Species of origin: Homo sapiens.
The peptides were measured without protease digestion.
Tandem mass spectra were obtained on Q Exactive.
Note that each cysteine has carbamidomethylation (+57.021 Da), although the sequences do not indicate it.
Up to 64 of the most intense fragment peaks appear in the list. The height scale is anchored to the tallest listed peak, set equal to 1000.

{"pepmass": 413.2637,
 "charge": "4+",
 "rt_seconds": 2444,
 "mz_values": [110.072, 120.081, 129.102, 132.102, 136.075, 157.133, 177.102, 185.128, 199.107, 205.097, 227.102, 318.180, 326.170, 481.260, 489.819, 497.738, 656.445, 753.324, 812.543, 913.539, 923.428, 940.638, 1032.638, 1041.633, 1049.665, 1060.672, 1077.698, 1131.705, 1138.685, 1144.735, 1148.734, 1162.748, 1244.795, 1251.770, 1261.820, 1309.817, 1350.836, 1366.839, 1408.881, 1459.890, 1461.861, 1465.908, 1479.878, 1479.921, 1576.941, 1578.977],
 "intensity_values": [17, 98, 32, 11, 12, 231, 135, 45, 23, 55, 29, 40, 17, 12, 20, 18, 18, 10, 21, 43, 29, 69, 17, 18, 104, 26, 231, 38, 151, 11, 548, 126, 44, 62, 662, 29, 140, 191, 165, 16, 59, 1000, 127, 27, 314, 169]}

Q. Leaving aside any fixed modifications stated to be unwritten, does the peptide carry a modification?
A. Modifications to report: none.

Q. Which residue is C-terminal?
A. Valine, V.

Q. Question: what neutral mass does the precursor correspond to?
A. The expression (m/z − 1.00728) × 4 evaluates to 1649.026 Da.

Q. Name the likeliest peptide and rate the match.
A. ALGFLAHKRGLLVRV
P(correct): 99%
Competing matches: nothing close

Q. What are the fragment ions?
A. y6 at 656.445, y7 at 812.543, y8 at 940.638, y9 at 1077.698, y10 at 1148.734, y11 at 1261.820, y12 at 1408.881, y13 at 1465.908, b2 at 185.128, y9-NH3 at 1060.672, y10-NH3 at 1131.705, y11-NH3 at 1244.795, a2 at 157.133, int(GF-CO) at 177.102, int(GF) at 205.097, int(LGF) at 318.180, imm H at 110.072, imm F at 120.081

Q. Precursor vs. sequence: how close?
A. The calculated m/z comes out at 413.2636, for an error of +0.2 ppm.

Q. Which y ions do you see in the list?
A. y6, y7, y8, y9, y10, y11, y12 and y13.